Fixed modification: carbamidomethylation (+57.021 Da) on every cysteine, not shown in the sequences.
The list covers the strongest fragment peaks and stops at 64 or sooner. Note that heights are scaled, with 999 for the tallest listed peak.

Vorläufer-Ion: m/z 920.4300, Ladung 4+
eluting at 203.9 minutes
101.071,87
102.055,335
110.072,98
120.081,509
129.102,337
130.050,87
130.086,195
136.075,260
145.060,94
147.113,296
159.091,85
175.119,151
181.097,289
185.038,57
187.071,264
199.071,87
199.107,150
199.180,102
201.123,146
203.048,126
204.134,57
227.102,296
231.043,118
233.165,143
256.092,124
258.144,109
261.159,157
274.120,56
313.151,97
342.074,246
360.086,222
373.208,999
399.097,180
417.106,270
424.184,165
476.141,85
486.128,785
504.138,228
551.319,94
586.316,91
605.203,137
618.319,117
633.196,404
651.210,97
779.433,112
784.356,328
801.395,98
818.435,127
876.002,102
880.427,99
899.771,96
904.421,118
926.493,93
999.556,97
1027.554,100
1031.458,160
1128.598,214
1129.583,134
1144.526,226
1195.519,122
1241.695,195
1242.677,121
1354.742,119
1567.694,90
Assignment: [Acetyl]-CSEGSFLLTTFPRPVTVEPMDQLDDEEGLPEK (prob. 0.60); or another sequence or form (prob. 0.40)
Marked peaks: 373.21 y3; 120.08 immonium F; 129.10 y1-H2O; 102.06 immonium E; 147.11 y1; 1144.53 y10; 130.09 y1-NH3; 1031.46 y9; 203.05 b1; 258.14 y2-H2O; 801.40 y7; 101.07 immonium Q; 476.14 b4

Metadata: The sample comes from Homo sapiens. Conditions of this sample: material: peripheral blood mononuclear cells; treatment: untreated control; extract: nuclear proteins; method: Q Exactive LC-MS/MS. The proteins were cleaved with trypsin. Fragmentation by HCD.